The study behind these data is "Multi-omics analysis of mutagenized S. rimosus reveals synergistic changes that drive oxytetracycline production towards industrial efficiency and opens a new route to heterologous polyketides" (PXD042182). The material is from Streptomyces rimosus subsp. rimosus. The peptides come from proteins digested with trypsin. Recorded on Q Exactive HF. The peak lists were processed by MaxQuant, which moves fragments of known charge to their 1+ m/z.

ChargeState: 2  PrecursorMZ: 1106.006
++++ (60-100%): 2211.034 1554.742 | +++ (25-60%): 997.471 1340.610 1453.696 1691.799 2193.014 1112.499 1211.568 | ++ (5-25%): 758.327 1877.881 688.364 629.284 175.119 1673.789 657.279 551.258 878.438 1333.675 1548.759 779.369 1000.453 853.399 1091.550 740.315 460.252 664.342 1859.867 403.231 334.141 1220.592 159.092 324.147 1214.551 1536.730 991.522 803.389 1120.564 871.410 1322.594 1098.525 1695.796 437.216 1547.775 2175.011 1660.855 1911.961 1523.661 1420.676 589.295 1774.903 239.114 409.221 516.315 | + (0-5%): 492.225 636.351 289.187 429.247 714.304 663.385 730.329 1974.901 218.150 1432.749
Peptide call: AFDWHTIEVDGHDVEAVDR
Confidence: very strong, 99%
Runners-up: nothing close
Modified residues: none; Theoretical neutral mass: 2210.0029 Da; Matched intensity: 62%; Protein: Transketolase 2 (tktB, A0ABY3YVY9); Organism: Streptomyces rimosus
Fragment assignments: 175.119 y1, 460.252 y4, 589.295 y5, 688.364 y6, 803.389 y7, 997.471 y9, 1112.499 y10, 1211.568 y11, 1340.610 y12, 1453.696 y13, 1554.742 y14, 1691.799 y15, 1877.881 y16, 334.141 b3, 657.279 b5, 758.327 b6, 871.410 b7, 1000.453 b8, 1214.551 b10, 1523.661 b13, 1322.594 y12-H2O, 1536.730 y14-H2O, 1673.789 y15-H2O, 1859.867 y16-H2O, 1974.901 y17-H2O, 740.315 b6-H2O, 853.399 b7-H2O, 629.284 a5, 730.329 a6, 239.114 int(HT), 324.147 int(WH), 159.092 Imm-W